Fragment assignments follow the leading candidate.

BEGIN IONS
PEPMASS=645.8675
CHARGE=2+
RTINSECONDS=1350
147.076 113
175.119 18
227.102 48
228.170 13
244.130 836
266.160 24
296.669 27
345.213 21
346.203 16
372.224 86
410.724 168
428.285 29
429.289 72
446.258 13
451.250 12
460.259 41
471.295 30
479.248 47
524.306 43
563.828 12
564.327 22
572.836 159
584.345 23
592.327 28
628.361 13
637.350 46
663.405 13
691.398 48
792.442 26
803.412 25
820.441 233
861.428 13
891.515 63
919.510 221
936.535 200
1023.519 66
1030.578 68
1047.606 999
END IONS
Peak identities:
* 147.076 = y1 +Q
* 244.130 = y2 +P
* 372.224 = y3 +K
* 471.295 = y4 +V
* 479.248 = b4
* 592.327 = b5 +I
* 296.669 = b5 2+
* 691.398 = b6 +V
* 346.203 = b6 2+
* 820.441 = b7 +E
* 410.724 = b7 2+
* 919.510 = b8 +V
* 460.259 = b8 2+
* 1047.606 = b9 +K
* 524.306 = b9 2+
* 572.836 = b10 2+ +P
* 227.102 = y2-NH3
* 803.412 = b7-NH3
* 451.250 = b8-H2O 2+
* 1030.578 = b9-NH3
* 563.828 = b10-H2O 2+
* 663.405 = a6
* 792.442 = a7
* 891.515 = a8
* 637.350 = prec-NH3 2+
* 228.170 = int VK
Peptide: RGQHIVEVKPQ - 99%
Modified residues: none
Elemental formula: C56H95N19O16
Error: +0.0 ppm
Cleavages seen: 7 of 10
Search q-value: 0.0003
Neutral mass: 1289.720 Da
Peptide ends: one end was not made by the enzyme
Stretches of unproven order: R1-H4

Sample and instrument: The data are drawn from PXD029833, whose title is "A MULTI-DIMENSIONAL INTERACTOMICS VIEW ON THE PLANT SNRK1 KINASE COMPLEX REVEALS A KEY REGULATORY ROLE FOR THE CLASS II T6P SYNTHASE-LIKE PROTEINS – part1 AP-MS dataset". Species of origin: Arabidopsis thaliana. The peptides result from digestion with trypsin.